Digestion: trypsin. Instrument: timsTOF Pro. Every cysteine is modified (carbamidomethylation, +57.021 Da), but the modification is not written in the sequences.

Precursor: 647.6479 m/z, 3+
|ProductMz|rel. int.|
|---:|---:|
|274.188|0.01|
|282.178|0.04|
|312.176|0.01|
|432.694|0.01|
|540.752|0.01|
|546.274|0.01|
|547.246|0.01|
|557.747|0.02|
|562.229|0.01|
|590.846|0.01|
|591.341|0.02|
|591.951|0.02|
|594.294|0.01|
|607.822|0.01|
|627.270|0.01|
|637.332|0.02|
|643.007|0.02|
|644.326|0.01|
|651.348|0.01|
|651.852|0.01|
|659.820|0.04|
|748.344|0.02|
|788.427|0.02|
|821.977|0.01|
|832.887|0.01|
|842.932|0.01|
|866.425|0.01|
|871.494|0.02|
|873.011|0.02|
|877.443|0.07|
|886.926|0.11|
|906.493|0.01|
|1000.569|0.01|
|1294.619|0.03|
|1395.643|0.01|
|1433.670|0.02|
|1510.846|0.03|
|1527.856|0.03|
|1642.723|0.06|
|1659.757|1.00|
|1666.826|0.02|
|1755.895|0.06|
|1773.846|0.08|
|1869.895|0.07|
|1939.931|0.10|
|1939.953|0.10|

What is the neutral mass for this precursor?
1939.922 Da, i.e. (m/z − 1.00728) × 3.

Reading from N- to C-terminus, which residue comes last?
The residue is arginine (R).

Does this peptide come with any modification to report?
None to report.

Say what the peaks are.
ion	m/z
y2	312.176
y4	546.274
y6	748.344
y11(2+)	659.820
y12	1433.670
y14	1659.757
y15(2+)	886.926
y16	1869.895
b3	282.178
b10(2+)	540.752
b13	1395.643
y14-NH3	1642.723
int. PEDER	627.270

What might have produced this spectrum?
APIPEDERGDLMAAYHR, 0.99